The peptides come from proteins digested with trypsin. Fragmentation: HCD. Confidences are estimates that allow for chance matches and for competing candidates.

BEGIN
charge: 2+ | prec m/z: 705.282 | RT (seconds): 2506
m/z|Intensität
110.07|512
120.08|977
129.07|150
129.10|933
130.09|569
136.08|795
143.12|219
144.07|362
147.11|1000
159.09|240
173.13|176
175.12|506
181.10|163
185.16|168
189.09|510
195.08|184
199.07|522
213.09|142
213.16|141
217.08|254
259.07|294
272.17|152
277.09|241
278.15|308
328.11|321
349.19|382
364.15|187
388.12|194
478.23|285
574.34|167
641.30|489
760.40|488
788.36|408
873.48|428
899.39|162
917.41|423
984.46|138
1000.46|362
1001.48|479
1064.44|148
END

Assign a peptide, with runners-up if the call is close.
DTEM[Oxidation]EFYEAMK 99%

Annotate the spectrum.
120.08 → imm F
129.10 → y1-H2O
130.09 → y1-NH3
136.08 → imm Y
147.11 → y1
189.09 → a2
199.07 → b2-H2O
217.08 → b2
259.07 → internal EM[Oxidation]-H2O
277.09 → internal EM[Oxidation]
278.15 → y2
328.11 → b3-H2O
349.19 → y3
364.15 → internal YEA
478.23 → y4
641.30 → y5
788.36 → y6
899.39 → y7-H2O
917.41 → y7
1064.44 → y8

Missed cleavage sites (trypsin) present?
None.

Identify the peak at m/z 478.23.
m/z 478.23 is due to y4, that is, the last 4 residues (EAMK), charge 1+.

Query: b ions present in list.
b2.

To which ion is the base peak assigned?
m/z 147.11 is y1: the last residue (K), charge 1+.